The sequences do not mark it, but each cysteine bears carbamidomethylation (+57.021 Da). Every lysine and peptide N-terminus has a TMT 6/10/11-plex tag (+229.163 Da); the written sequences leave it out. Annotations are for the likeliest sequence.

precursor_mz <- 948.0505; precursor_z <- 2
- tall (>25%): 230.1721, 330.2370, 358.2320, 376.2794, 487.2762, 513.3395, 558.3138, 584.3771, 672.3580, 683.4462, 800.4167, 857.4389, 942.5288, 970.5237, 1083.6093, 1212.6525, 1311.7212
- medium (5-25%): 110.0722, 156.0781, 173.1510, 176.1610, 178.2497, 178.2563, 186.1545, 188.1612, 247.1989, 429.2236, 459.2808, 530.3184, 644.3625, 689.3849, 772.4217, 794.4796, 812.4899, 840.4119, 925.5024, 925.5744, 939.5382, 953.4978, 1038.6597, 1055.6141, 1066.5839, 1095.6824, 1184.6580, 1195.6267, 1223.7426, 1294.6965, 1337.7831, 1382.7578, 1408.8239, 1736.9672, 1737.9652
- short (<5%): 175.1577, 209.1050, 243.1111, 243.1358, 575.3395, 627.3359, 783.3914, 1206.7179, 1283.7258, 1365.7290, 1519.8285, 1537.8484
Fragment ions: 230.1721 -> tag ion, 513.3395 -> y2, 970.5237 -> b7, 376.2794 -> y1, 487.2762 -> b2, 857.4389 -> b6, 1212.6525 -> b9, 584.3771 -> y3, 358.2320 -> b1, 1083.6093 -> b8, 672.3580 -> b4, 330.2370 -> a1, 800.4167 -> b5, 942.5288 -> a7, 683.4462 -> y4, 1311.7212 -> b10, 558.3138 -> b3, 459.2808 -> a2, 812.4899 -> y5, 1095.6824 -> y8, 110.0722 -> Imm-H, 1382.7578 -> b11, 925.5744 -> y6, 1195.6267 -> b9-17, 772.4217 -> a5, 953.4978 -> b7-17, 530.3184 -> a3, 939.5382 -> p-17(2+), 644.3625 -> a4, 1408.8239 -> y11, 840.4119 -> b6-17, 1066.5839 -> b8-17, 1294.6965 -> b10-17, 1038.6597 -> y7, 1055.6141 -> a8, 794.4796 -> y5-18, 1223.7426 -> y9, 1337.7831 -> y10, 1184.6580 -> a9, 1283.7258 -> a10, 209.1050 -> int. AH, 243.1358 -> int. IE, 1365.7290 -> b11-17, 243.1111 -> int. NQ, 1519.8285 -> b12, 783.3914 -> b5-17, 1206.7179 -> y9-17
Interpretation: QEANQGLIEVAHK (0.99)
Intensity explained: 90% | Residues whose order the peaks leave open: none

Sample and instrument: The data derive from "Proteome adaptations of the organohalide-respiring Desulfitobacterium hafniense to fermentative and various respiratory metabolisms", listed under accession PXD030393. The sample material stems from Desulfitobacterium hafniense DCB-2. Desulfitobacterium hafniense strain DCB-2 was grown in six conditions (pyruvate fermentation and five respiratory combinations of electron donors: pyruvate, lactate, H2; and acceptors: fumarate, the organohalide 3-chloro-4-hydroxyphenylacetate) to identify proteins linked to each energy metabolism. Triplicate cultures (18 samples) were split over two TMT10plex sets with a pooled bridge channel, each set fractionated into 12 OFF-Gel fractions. Conditions of this sample: strain: DCB-2; material: cells; extract: OFF-Gel peptide fraction; fraction: 05. Proteolysis: trypsin. How were the spectra acquired? On Orbitrap Fusion Lumos, using HCD.